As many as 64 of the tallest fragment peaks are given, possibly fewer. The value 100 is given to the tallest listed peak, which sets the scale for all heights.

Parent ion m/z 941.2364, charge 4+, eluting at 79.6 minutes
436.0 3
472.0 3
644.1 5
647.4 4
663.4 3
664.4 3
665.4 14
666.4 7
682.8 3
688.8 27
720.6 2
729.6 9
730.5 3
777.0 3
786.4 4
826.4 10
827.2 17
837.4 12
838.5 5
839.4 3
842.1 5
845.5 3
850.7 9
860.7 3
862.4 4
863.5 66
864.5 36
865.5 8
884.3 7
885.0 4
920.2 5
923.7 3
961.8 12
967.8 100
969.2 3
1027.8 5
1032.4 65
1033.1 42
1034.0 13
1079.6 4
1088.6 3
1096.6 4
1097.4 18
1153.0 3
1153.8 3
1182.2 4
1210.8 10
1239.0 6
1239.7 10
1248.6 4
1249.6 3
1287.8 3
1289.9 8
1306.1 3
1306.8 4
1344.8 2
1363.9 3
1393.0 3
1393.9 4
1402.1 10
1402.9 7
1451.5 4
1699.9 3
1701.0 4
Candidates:
1) [TMTpro]-TASTPTPPQTGGGLEPQAN[Deamidated]GETPQVAVIVRPDDR - leaning, 80%
2) none of these - doubtful, 20%
Peak assignments:
436.0 3 y7²⁺
472.0 3 unknown
644.1 5 unknown
647.4 4 b4-H2O
663.4 3 unknown
664.4 3 unknown
665.4 14 b4
666.4 7 b4 M+1
682.8 3 unknown
688.8 27 y19³⁺
720.6 2 unknown
729.6 9 b13²⁺
730.5 3 unknown
777.0 3 unknown
786.4 4 unknown
826.4 10 y24³⁺ or y15²⁺
827.2 17 unknown
837.4 12 unknown
838.5 5 unknown
839.4 3 unknown
842.1 5 unknown
845.5 3 b6-H2O
850.7 9 b15²⁺
860.7 3 unknown
862.4 4 unknown
863.5 66 b6
864.5 36 b6 M+1
865.5 8 unknown
884.3 7 unknown
885.0 4 unknown
920.2 5 unknown
923.7 3 unknown
961.8 12 unknown
967.8 100 unknown
969.2 3 unknown
1027.8 5 unknown
1032.4 65 y19²⁺
1033.1 42 unknown
1034.0 13 unknown
1079.6 4 unknown
1088.6 3 unknown
1096.6 4 y20²⁺
1097.4 18 unknown
1153.0 3 y21²⁺
1153.8 3 unknown
1182.2 4 unknown
1210.8 10 unknown
1239.0 6 unknown
1239.7 10 unknown
1248.6 4 unknown
1249.6 3 unknown
1287.8 3 unknown
1289.9 8 unknown
1306.1 3 unknown
1306.8 4 unknown
1344.8 2 unknown
1363.9 3 unknown
1393.0 3 unknown
1393.9 4 unknown
1402.1 10 y27²⁺
1402.9 7 unknown
1451.5 4 unknown
1699.9 3 b15
1701.0 4 b15 M+1

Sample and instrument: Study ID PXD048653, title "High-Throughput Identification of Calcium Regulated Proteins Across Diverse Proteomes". The sample is from Homo sapiens. Experimental condition: strain: HEK293T; material: cell lysate, soluble fraction after heating; treatment: thermal gradient 42-62 °C (PISA); fraction: 3. The protease used was trypsin. Fragmentation by CID; spectra measured on Orbitrap Eclipse. Fragments were measured at unit resolution, so match them within 0.5 m/z.